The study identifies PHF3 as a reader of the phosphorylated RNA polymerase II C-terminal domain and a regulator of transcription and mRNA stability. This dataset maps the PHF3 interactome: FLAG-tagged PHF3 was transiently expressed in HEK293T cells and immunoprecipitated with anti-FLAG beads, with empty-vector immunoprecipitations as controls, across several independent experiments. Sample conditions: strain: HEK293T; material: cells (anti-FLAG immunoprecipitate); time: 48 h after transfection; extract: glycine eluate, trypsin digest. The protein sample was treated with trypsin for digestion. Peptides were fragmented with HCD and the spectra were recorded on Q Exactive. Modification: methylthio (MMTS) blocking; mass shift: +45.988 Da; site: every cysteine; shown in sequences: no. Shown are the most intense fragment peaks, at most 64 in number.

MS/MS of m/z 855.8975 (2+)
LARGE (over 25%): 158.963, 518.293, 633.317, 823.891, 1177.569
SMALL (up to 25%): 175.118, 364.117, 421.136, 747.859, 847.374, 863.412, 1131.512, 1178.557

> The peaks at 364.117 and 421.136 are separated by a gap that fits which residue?
Difference 57.019, in line with glycine (G) (residue mass 57.021).

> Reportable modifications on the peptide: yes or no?
Yes, as follows: oxidation on M3 and deamidation on N11.

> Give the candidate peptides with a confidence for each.
1. DTM(ox)GIADKTEN(deam)TLER	very high, 98%

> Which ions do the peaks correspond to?
518.293: y4; 823.891: precursor-CH4SO^2; 1177.569: y10; 633.317: y5; 421.136: b4; 364.117: b3; 747.859: y13^2; 847.374: precursor-NH3^2; 863.412: y7; 175.118: y1

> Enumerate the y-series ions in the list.
y1, y4, y5, y7, y10 and y13.